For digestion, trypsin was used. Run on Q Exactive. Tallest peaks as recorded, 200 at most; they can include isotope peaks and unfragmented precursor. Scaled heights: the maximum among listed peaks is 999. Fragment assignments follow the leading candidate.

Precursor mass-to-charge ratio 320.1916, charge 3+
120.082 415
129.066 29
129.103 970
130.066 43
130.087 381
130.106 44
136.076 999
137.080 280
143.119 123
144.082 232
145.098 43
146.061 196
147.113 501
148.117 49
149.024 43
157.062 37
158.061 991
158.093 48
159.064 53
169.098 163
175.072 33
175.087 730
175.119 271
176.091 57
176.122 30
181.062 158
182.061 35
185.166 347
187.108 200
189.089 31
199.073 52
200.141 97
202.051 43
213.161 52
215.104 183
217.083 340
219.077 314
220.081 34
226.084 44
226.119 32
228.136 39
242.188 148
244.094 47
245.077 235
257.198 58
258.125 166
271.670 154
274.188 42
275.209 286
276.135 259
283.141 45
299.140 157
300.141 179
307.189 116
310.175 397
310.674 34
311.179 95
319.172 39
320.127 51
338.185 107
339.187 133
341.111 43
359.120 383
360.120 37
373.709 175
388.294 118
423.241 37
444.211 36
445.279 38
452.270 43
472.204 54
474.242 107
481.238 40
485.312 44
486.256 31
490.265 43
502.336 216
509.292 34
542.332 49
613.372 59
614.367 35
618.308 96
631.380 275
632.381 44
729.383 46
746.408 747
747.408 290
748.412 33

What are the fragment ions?
y_1 +K 147.113, y_2 +K 275.209, y_3 +L 388.294, y_4 +N 502.336, y_5 +E 631.380, y_6 +D 746.408, y_6^2+ 373.709, y_7^2+ +V 423.241, b_2 +IV 213.161, y_1-H2O 129.103, y_1-NH3 130.087, y_2-H2O 257.198, y_4-NH3 485.312, y_5-H2O 613.372, y_5-H2O^2+ 307.189, y_6-NH3 729.383, b_3-H2O 310.175, a_2 185.166, int(DEN-H2O) 341.111, int(DEN) 359.120, int(DENL) 472.204, y_1-H2O 13C 130.106, y_1 13C 148.117, b_3-H2O 13C 311.179, int(DEN) 13C 360.120, y_5 13C 632.381, y_6 13C 747.408, y_6 13C2 748.412

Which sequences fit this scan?
#1 IVDENLKK (confidence 99%)

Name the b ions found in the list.
b2.

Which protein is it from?
Histidine--tRNA ligase, cytoplasmic (At3g02760, F4IYF8), residues 280 to 287.